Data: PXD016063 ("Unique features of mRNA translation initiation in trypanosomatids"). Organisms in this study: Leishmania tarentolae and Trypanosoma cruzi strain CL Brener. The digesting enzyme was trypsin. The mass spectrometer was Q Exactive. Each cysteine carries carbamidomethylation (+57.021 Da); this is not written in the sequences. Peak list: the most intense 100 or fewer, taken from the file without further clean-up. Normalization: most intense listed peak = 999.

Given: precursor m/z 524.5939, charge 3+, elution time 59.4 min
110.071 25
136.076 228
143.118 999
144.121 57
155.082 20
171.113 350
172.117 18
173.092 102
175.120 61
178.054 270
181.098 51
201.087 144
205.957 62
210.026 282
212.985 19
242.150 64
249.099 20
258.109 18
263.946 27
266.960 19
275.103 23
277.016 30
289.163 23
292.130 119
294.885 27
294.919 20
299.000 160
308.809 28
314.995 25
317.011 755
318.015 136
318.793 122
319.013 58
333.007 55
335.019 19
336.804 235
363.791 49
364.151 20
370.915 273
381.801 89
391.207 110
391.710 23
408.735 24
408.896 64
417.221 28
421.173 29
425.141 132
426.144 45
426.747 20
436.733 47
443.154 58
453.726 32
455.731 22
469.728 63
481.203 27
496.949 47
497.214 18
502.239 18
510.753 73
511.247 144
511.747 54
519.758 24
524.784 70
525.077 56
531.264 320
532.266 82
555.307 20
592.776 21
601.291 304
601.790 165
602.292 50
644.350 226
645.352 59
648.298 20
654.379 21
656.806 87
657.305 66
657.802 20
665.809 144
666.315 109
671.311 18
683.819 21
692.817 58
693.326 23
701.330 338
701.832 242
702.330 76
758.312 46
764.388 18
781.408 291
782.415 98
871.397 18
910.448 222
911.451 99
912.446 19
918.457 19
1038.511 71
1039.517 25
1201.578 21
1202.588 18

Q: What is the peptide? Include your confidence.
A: GLAEYQEHINQNR
Match confidence: very likely
Close rivals: nothing close

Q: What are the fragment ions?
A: 110.071: immonium H, 136.076: immonium Y, 143.118: a2, 144.121: a2 isotope, 171.113: b2, 172.117: b2 isotope, 173.092: AE-CO internal, 175.120: y1, 201.087: AE internal, 242.150: b3, 258.109: QE internal, 289.163: y2, 292.130: YQ internal, 364.151: AEY internal, 391.207: y6^2, 391.710: y6^2 isotope, 417.221: y3, 421.173: EYQ internal, 455.731: y7^2, 510.753: y8-H2O^2, 511.247: y8-NH3^2, 511.747: y8-NH3^2 isotope, 519.758: y8^2, 531.264: y4, 532.266: y4 isotope, 592.776: y9-NH3^2, 601.291: y9^2, 601.790: y9^2 isotope, 602.292: y9^2 2nd isotope, 644.350: y5, 645.352: y5 isotope, 656.806: y10-H2O^2, 657.305: y10-H2O^2 isotope, 657.802: y10-H2O^2 2nd isotope, 665.809: y10^2, 666.315: y10^2 isotope, 692.817: y11-NH3^2, 701.330: y11^2, 701.832: y11^2 isotope, 702.330: y11^2 2nd isotope, 764.388: y6-NH3, 781.408: y6, 782.415: y6 isotope, 910.448: y7, 911.451: y7 isotope, 1038.511: y8, 1039.517: y8 isotope, 1201.578: y9, 1202.588: y9 isotope